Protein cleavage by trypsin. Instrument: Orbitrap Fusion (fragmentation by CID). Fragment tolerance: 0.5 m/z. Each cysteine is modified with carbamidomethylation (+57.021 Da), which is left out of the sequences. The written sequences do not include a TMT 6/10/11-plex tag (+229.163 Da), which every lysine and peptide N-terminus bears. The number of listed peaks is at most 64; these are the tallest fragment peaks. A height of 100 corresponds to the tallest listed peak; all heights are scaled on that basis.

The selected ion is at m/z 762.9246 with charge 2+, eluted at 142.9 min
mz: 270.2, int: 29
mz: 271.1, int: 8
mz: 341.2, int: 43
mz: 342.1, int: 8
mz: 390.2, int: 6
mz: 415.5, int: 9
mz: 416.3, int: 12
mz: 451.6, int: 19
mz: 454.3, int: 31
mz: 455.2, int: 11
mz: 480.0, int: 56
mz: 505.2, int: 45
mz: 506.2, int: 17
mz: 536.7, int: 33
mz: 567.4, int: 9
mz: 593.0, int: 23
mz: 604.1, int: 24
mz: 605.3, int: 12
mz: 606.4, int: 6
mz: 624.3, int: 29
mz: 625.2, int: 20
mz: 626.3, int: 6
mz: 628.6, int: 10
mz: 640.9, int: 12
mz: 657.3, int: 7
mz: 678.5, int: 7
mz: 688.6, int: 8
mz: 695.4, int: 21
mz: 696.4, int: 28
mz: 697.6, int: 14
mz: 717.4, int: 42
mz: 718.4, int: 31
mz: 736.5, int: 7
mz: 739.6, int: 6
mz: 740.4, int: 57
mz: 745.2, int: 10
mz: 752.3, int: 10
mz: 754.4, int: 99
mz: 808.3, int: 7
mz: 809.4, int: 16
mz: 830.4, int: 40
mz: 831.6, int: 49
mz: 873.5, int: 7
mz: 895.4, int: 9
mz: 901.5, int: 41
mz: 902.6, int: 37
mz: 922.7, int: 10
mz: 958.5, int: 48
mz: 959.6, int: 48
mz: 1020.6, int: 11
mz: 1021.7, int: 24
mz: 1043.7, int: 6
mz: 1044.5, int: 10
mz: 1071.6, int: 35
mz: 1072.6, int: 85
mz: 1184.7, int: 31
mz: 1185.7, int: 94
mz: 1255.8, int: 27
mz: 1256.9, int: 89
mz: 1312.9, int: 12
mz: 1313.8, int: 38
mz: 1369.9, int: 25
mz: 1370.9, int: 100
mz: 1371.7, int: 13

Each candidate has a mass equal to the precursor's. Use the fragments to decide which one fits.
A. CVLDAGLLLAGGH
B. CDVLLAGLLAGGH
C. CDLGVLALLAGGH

Candidate B, CDVLLAGLLAGGH. Matched b and y ions: 13 for A, 20 for B and 13 for C.

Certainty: confident
Fragment assignments: {"y3": 270.2, "y4": 341.2, "b1": 390.2, "y5": 454.3, "y5 iso1": 455.2, "b2": 505.2, "b2 iso1": 506.2, "y6": 567.4, "y7": 624.3, "y8": 695.4, "b4": 717.4, "p-H2O++": 754.4, "y9": 808.3, "b5": 830.4, "a6": 873.5, "b6": 901.5, "b7": 958.5, "y11": 1020.6, "a8": 1043.7, "b8": 1071.6, "b9": 1184.7, "b10": 1255.8, "b11": 1312.9, "b12": 1369.9}